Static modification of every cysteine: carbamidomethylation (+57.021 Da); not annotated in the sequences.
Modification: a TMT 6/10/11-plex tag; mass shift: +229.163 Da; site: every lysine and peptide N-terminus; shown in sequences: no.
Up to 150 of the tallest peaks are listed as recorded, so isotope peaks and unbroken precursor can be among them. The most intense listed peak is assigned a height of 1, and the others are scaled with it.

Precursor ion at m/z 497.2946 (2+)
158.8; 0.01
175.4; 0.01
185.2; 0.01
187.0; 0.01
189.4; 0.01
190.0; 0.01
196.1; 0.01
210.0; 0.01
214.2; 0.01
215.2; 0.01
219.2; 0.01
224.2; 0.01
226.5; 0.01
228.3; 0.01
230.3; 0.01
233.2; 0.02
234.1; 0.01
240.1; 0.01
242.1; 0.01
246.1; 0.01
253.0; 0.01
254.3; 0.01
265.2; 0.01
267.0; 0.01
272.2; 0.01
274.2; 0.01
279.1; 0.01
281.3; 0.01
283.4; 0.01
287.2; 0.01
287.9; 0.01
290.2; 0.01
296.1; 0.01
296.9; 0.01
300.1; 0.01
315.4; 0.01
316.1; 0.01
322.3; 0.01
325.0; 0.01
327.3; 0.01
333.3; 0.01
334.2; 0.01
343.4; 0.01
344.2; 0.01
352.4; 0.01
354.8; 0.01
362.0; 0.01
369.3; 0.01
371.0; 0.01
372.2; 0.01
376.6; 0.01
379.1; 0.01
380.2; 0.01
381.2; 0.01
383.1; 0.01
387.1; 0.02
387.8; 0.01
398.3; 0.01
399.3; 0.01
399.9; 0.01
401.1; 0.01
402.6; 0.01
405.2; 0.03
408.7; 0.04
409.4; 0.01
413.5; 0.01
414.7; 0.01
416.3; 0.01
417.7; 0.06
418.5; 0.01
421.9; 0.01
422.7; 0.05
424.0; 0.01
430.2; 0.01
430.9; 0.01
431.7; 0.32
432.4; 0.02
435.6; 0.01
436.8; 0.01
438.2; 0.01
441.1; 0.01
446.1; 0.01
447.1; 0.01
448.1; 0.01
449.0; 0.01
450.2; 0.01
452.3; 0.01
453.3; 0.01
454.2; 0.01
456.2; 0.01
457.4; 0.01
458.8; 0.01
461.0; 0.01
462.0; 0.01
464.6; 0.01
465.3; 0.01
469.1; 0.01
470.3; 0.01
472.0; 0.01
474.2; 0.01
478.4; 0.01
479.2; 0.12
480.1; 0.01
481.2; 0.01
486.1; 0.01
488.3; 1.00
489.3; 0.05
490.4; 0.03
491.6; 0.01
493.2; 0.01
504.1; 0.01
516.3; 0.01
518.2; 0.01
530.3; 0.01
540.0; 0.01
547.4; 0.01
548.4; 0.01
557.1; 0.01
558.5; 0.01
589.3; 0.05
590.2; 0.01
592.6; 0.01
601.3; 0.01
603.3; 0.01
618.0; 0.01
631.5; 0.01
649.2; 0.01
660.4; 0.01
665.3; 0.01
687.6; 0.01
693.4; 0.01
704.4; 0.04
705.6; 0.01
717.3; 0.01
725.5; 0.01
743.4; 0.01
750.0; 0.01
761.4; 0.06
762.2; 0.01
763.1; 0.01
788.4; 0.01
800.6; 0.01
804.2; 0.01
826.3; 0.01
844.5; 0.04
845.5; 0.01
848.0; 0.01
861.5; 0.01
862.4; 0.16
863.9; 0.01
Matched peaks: precursor-H2O++ 488.3 | b6 862.4 | b5 761.4 | b3 589.3 | b6-H2O 844.5 | b4 704.4 | y4 405.2 | b6-H2O 13C 845.5 | b5 13C 762.2 | b3 13C 590.2 | b4 13C 705.6
Interpretation: IFVDGTL
ID confidence: 0.99
Formula: C44[13C]4H77N8[15N]O13
Matched intensity: 57%
Bond coverage: 4 of 6
Order not shown by the fragments: I1-V3

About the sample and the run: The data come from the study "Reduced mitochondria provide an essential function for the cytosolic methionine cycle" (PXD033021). This sample is of Paratrimastix pyriformis origin. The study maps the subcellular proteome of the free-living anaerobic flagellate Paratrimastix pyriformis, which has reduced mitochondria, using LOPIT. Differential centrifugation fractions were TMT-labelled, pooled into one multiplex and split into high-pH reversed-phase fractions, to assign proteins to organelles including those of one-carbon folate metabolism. Sample details: material: cells; tmt channels: differential centrifugation subcellular fractions (LOPIT). For digestion, trypsin was used. Acquired on Orbitrap Fusion with CID. Fragment m/z values are accurate only to about 0.5.